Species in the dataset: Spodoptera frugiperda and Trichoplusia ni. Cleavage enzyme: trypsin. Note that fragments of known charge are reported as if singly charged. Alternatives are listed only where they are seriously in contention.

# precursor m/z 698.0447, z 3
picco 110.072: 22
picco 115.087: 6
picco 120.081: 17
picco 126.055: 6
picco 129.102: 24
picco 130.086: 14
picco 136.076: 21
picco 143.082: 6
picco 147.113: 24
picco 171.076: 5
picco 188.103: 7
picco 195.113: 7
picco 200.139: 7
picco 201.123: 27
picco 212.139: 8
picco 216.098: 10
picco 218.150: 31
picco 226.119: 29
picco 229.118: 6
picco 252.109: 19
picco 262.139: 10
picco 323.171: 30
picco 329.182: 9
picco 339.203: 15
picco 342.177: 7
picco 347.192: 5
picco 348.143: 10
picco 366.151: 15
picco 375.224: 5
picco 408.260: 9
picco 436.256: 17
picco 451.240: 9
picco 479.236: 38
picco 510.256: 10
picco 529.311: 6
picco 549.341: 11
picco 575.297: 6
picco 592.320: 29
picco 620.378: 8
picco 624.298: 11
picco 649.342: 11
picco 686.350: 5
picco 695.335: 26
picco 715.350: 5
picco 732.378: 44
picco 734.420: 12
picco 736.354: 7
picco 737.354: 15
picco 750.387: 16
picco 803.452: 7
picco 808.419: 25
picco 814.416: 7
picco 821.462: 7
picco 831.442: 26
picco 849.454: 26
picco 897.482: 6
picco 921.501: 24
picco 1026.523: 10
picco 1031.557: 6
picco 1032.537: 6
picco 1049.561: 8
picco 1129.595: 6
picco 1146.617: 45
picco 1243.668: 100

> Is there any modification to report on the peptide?
No.

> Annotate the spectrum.
147.113 = y1+ +K | 218.150 = y2+ +A | 347.192 = y3+ +E | 510.256 = y4+ +Y | 624.298 = y5+ +N | 695.335 = y6+ +A | 808.419 = y7+ +L | 921.501 = y8+ +I | 1049.561 = y9+ +Q | 1146.617 = y10+ +P | 1243.668 = y11+ +P | 252.109 = b2+ +HN | 366.151 = b3+ +N | 479.236 = b4+ +L | 592.320 = b5+ +I | 649.342 = b6+ +G | 750.387 = b7+ +T | 849.454 = b8+ +V | 129.102 = y1-H2O+ | 130.086 = y1-NH3+ | 200.139 = y2-H2O+ | 201.123 = y2-NH3+ | 329.182 = y3-H2O+ | 1031.557 = y9-H2O+ | 1032.537 = y9-NH3+ | 1129.595 = y10-NH3+ | 348.143 = b3-H2O+ | 575.297 = b5-NH3+ | 732.378 = b7-H2O+ | 831.442 = b8-H2O+ | 451.240 = a4+ | 821.462 = a8+ | 195.113 = internal PP | 226.119 = internal PQ | 323.171 = internal PPQ | 339.203 = internal PQI | 342.177 = internal NNL | 436.256 = internal PPQI | 549.341 = internal PPQIL | 620.378 = internal PPQILA | 110.072 = Imm-H | 136.076 = Imm-Y

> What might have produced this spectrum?
#1 HNNLIGTVPPQILANYEAK (confidence 99%)

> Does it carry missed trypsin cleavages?
No.

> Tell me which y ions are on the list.
y1, y2, y3, y4, y5, y6, y7, y8, y9, y10 and y11.

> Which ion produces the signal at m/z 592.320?
m/z 592.320 represents b5+, namely the first 5 residues (HNNLI), charge 1+.